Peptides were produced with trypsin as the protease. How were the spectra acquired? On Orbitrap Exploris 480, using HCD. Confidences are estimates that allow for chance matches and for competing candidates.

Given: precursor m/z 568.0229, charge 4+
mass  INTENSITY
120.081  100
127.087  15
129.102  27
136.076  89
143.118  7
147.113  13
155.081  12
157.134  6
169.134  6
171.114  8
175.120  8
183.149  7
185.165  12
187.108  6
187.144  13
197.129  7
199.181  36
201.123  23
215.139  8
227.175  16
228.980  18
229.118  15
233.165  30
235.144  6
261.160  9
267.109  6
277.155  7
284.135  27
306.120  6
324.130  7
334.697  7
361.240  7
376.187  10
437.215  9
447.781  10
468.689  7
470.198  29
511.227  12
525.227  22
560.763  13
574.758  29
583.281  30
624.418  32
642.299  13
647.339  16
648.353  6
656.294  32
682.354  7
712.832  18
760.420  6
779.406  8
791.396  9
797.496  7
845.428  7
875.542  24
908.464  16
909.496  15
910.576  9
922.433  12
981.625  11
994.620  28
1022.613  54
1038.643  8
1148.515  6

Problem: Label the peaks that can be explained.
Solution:
| m/z | ion |
|---|---|
| 284.14 | y2 +HQ |
| 470.20 | y4 +GE |
| 583.28 | y5 +I |
| 682.35 | y6 +V |
| 845.43 | y7 +Y |
| 229.12 | b2 +VE |
| 468.69 | b8²⁺ |
| 525.23 | b9²⁺ +L |
| 1148.52 | b10 +V |
| 574.76 | b10²⁺ |
| 656.29 | b11²⁺ +Y |
| 712.83 | b12²⁺ +L |
| 267.11 | y2-NH3 |
| 201.12 | a2 |
| 306.12 | int. GEH-H2O |
| 324.13 | int. GEH |
| 437.22 | int. IGEH |
| 136.08 | imm. Y |

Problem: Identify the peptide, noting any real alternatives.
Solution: VEDGNM(ox)HHLVYLYVIGEHQ
Match probability: 99%

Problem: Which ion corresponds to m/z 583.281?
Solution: m/z 583.281 is labelled y5, which refers to the last 5 residues (IGEHQ), charge 1+.

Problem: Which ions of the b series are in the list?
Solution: b2, b8, b9, b10, b11 and b12.